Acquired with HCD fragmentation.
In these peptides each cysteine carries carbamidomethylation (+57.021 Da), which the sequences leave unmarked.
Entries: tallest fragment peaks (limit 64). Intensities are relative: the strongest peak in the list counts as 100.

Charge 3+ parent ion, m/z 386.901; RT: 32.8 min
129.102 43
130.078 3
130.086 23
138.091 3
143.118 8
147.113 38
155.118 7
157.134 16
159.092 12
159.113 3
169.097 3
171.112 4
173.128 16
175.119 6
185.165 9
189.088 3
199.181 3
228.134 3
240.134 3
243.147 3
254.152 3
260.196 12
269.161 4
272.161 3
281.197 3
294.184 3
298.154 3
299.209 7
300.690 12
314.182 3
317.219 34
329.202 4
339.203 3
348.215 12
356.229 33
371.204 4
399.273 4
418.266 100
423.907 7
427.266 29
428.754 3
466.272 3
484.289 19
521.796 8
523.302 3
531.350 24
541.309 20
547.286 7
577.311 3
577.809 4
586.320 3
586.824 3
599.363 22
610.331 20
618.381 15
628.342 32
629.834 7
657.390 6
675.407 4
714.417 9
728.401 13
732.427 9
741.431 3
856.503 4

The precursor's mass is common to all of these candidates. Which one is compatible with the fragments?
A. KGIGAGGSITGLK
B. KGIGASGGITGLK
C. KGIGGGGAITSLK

A. The b and y ions that match come to 16 for A, 12 for B and 4 for C.

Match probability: 0.99
Identified fragments: y4 at 418.27, y1-H2O at 129.10, y1 at 147.11, y3 at 317.22, b4 at 356.23, b8 at 628.34, b5 at 427.27, y5 at 531.35, y1-NH3 at 130.09, b8-H2O at 610.33, b7 at 541.31, b6 at 484.29, y6 at 618.38, y6-H2O^2+ at 300.69, y2 at 260.20, y8 at 732.43, y8-H2O at 714.42, GI-CO internal at 143.12, b3 at 299.21, y7-H2O at 657.39, y7-H2O^2+ at 329.20, GI internal at 171.11, y7 at 675.41, a5 at 399.27, ITG-H2O internal at 254.15, b9 at 741.43, b7-H2O at 523.30, b2-NH3 at 169.10, b4-NH3 at 339.20, GIG internal at 228.13, b6-H2O at 466.27, ITG internal at 272.16, b3-H2O at 281.20, y3^2+ at 159.11